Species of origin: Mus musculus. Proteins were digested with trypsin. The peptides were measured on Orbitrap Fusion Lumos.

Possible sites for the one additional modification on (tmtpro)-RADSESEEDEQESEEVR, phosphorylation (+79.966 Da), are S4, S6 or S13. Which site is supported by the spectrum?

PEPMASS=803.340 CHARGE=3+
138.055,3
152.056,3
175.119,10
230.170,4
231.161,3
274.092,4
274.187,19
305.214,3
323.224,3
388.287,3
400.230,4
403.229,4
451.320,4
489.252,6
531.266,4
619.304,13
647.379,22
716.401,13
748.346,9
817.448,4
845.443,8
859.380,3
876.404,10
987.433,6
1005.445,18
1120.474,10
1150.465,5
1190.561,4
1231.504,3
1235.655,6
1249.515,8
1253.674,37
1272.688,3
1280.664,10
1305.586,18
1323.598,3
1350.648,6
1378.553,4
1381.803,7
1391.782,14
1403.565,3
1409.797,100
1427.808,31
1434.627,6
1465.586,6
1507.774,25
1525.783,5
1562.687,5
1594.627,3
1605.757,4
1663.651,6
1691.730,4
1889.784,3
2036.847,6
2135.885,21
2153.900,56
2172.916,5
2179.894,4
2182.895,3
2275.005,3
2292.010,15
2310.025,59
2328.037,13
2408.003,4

Agreement with y(12) at 1465.586 and y(13) at 1594.627 is found for S4 but not for S6. Ion evidence (y(5) at 619.304, y(8) at 1005.445 and y(9) at 1120.474) fits S4, not S13. The location is S4: (tmtpro)-RADS(ph)ESEEDEQESEEVR.

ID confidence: very strong, 98%
Peak labels:
175.119 → y(1)
231.161 → b(1)(2+)
274.187 → y(2)
305.214 → cleaved tag
403.229 → y(3)
531.266 → b(7)-98(2+)
619.304 → y(5)
647.379 → b(3)
716.401 → b(4)-98
748.346 → y(6)
845.443 → b(5)-98
859.380 → y(7)-17
876.404 → y(7)
987.433 → y(8)-18
1005.445 → y(8)
1120.474 → y(9)
1190.561 → b(8)-98
1231.504 → y(10)-18
1249.515 → y(10)
1305.586 → b(9)-98
1378.553 → y(11)
1403.565 → b(9)
1434.627 → b(10)-98
1465.586 → y(12)
1562.687 → b(11)-98
1594.627 → y(13)
1663.651 → y(14)-98
1691.730 → b(12)-98
2036.847 → b(15)-98
2408.003 → precursor